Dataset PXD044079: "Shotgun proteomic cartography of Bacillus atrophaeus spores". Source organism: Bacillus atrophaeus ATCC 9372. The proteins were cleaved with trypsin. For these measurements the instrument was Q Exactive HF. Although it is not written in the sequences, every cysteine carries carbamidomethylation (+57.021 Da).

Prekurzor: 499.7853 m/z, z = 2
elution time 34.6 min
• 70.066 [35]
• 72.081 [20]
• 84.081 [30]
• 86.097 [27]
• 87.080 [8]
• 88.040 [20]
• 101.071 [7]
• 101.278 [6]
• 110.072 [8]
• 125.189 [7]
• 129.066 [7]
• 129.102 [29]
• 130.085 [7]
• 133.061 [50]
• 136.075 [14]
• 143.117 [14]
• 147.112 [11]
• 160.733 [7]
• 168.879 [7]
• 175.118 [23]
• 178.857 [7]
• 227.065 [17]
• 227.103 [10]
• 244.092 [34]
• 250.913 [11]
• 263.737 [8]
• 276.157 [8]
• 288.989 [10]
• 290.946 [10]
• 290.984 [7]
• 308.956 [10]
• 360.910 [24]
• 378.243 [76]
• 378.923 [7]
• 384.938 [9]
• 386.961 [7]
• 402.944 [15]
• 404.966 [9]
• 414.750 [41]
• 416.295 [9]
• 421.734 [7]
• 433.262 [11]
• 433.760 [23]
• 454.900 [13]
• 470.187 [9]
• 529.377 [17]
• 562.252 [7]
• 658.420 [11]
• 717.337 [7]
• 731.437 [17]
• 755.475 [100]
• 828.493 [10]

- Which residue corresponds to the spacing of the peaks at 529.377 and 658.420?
  Observed difference: 129.043. Matching residue: glutamate (E). Residue mass: 129.043.

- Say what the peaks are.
  755.475 [y6], 378.243 [y6 2+], 70.066 [immonium P], 244.092 [b2], 84.081 [immonium K-NH3], 86.097 [immonium L/I], 175.118 [y1], 433.760 [y7-NH3 2+], 88.040 [a1], 227.065 [b2-NH3], 529.377 [y4], 433.262 [y7-H2O 2+], 658.420 [y5], 227.103 [internal-PE], 470.187 [b4], 416.295 [y3], 101.071 [immonium Q]

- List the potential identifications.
  DQPELIKR (confident, 99%)

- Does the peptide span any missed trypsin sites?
  Missed cleavages: 1; C-terminal to K7.

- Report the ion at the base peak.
  The m/z 755.475 peak is y6, meaning the last 6 residues (PELIKR), charge 1+.